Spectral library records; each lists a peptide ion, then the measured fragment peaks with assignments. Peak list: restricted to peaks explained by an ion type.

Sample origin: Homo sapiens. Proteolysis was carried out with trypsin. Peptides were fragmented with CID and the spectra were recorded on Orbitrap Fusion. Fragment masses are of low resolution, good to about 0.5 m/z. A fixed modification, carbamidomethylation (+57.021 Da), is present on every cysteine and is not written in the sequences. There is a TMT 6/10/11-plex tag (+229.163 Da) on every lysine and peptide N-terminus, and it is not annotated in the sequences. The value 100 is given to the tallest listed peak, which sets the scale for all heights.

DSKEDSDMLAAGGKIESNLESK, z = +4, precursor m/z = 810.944
BEGIN PEAKS
#1 779.16/100.0 b16 3+
#2 618.65/86.2 b7 2+
#3 517.39/84.8 b5 2+
#4 1003.74/57.3 y15 2+
#5 776.26/45.1 b10 2+
#6 740.72/40.6 b9 2+
#7 846.19/36.4 y12 2+
#8 684.03/26.4 b8 2+
#9 966.41/21.4 y21 3+
#10 736.30/20.8 b15 3+
#11 881.98/20.5 y13 2+
#12 938.00/20.3 y14 2+
#13 926.97/15.6 b20 3+
#14 698.80/13.0 b14 3+
#15 463.35/10.8 y2
#16 376.27/9.7 y1
#17 705.30/7.7 y4
#18 592.44/7.0 y3
#19 459.97/6.3 b4 2+
#20 1052.27/6.3 y16-H2O 2+
#21 1035.35/5.5 y7
END PEAKS
Posterior probability: 99%

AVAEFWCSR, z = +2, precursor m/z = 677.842
BEGIN PEAKS
#1 755.27/100.0 y5
#2 600.40/93.6 b4
#3 747.52/89.3 b5
#4 955.41/87.3 y7
#5 669.08/56.9 precursor-H2O 2+
#6 301.31/51.3 b1
#7 400.37/42.1 b2
#8 933.35/37.7 b6
#9 884.63/31.4 y6
#10 471.37/29.7 b3
#11 273.24/19.7 a1
#12 608.28/19.2 y4
#13 405.28/14.9 y3-NH3
#14 756.39/14.8 y5 M+1
#15 372.34/14.7 a2
#16 601.46/14.5 b4 M+1
END PEAKS
Posterior probability: 99%

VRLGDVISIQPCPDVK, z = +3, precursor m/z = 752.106
BEGIN PEAKS
#1 656.03/100.0 b10 2+
#2 944.66/63.6 y6
#3 687.42/32.1 y4
#4 784.53/15.7 b12 2+
#5 890.79/13.0 b14 2+
#6 475.37/12.3 y2
#7 592.07/12.0 b9 2+
#8 472.76/10.5 y6 2+
#9 770.52/9.9 b5
#10 535.55/9.2 b8 2+
#11 940.02/8.4 b15 2+
#12 376.32/7.8 y1
#13 688.46/4.9 y4 M+1
#14 491.82/3.9 b7 2+
#15 590.34/2.5 y3
END PEAKS
Posterior probability: 99%